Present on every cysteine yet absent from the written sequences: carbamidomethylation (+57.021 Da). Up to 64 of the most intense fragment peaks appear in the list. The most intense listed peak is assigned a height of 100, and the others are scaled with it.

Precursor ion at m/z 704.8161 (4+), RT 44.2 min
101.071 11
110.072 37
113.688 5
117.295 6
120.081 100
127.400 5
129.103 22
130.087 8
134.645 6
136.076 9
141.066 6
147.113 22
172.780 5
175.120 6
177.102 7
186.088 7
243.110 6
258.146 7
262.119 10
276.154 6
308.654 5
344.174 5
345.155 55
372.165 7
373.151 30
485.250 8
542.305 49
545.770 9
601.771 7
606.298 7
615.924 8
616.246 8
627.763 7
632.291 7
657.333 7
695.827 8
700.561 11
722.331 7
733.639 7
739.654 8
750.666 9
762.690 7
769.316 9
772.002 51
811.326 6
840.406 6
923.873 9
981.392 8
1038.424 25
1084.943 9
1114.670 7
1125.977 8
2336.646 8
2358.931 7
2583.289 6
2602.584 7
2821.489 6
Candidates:
  QGGFLPGGGSLHSTM[+15.9949]TPHGPDADCFEK: very strong, 99%
Formula: C120H178N34O41S2 | Monoisotopic mass: 2815.2330 Da | Precursor mass error: +0.8 ppm | Explained intensity: 60% | Protein: Homogentisate 1,2-dioxygenase (HGD, Q93099) | Position in protein: 354-380 | Organism: Homo sapiens | Order not fixed by the main ion series: Q1-G2, F4-L5, G8-L11, H12-S13, T14-M15, T16-H18, P20-D21, A22-F25
Interpreted peaks: y1 at 147.11, y2 at 276.15, y6 at 769.32, y8 at 981.39, y9 at 1038.42, y14²⁺ at 811.33, y16³⁺ at 615.92, y21³⁺ at 739.65, y22³⁺ at 772.00, b2 at 186.09, b3 at 243.11, b7 at 657.33, b15²⁺ at 722.33, y1-H2O at 129.10, y1-NH3 at 130.09, y2-H2O at 258.15, y11-H2O²⁺ at 627.76, b4-H2O at 372.17, b4-NH3 at 373.15, b5-H2O at 485.25, b10-H2O at 840.41, b12-H2O²⁺ at 545.77, a1 at 101.07, parent-NH3⁴⁺ at 700.56, int GGF at 262.12, imm. H at 110.07, imm. F at 120.08

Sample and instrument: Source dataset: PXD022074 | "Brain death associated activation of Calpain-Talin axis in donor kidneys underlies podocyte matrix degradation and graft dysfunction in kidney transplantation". The sample comes from Homo sapiens. Conditions of this sample: run type: fraction series; material: kidney cortex biopsy, pooled; fraction: gel slice 14. The proteins were cleaved with trypsin. The peptides were measured on Q Exactive HF.